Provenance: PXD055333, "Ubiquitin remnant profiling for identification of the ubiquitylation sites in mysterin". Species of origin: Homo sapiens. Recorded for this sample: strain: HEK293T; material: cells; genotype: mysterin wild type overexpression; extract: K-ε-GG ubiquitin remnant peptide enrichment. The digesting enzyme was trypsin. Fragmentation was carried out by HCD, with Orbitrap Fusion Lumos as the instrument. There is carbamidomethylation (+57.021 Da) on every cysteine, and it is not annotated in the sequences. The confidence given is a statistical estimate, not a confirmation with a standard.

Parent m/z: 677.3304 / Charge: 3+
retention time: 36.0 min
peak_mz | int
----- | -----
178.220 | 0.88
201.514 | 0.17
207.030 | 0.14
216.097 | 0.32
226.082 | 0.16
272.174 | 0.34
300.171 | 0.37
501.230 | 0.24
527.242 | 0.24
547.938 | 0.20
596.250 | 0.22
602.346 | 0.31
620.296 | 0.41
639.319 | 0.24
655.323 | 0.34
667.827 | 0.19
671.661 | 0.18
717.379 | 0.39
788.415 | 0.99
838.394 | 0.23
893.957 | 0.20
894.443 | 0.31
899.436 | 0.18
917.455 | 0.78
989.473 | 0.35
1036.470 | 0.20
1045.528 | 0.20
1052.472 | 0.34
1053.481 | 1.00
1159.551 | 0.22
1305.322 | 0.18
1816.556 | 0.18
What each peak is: 788.42 [y7], 917.46 [y8], 717.38 [y6], 216.10 [a2], 602.35 [y5], 639.32 [y15+++], 501.23 [b4], 1159.55 [y10], 893.96 [y14++], 1045.53 [y9], 671.66 [precursor-NH3+++], 899.44 [y8-H2O], 226.08 [b2-H2O]
Match: NEKEQK[GG]NQEADVQEVK
Confidence: 85%
Other contenders: NEK[GG]EQKNQEADVQEVK (10%)
Chemical formula: C82H136N26O34
Intensity explained: 41%
Cleavages seen: 9 of 15
Protein match: E3 ubiquitin-protein ligase RNF213 (RNF213, Q63HN8)
Measured neutral mass: 2028.969 Da